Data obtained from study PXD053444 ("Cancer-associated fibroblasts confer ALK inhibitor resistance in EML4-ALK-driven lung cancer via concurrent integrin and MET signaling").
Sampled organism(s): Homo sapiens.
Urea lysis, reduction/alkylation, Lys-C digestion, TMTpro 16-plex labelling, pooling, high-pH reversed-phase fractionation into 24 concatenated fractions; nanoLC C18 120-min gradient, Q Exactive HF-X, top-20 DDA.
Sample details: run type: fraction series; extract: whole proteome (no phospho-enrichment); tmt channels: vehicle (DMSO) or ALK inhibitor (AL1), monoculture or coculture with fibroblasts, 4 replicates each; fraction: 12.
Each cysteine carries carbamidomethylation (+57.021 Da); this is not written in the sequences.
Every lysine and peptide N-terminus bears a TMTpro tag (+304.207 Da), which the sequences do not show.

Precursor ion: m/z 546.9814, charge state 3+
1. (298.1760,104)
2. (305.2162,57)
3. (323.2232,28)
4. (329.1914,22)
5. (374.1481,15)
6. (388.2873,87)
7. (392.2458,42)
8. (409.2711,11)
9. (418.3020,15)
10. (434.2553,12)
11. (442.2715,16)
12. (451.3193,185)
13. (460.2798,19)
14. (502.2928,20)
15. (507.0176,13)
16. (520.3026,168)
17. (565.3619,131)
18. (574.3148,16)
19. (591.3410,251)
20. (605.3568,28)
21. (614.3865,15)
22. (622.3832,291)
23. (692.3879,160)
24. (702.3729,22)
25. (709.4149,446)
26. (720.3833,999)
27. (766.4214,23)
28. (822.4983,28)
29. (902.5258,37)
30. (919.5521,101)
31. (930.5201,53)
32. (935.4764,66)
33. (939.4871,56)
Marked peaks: 451.3193: y1; 565.3619: y2; 622.3832: y3; 709.4149: y4; 822.4983: y5; 919.5521: y6; 460.2798: y6 2+; 392.2458: b1; 520.3026: b2; 591.3410: b3; 720.3833: b4; 930.5201: b6; 605.3568: y3-NH3; 692.3879: y4-NH3; 902.5258: y6-NH3; 502.2928: b2-H2O; 574.3148: b3-NH3; 702.3729: b4-H2O; 298.1760: int PLS; 305.2162: whole tag
Best hit: SQAEPLSGNK - 99%
Modified residues: only the fixed ones | Elemental formula: C58[13C]14H121N15[15N]4O23 | Calculated mass: 1637.9234 Da | Intensity explained: 89% | Bonds covered: 9 of 9 | Species: Homo sapiens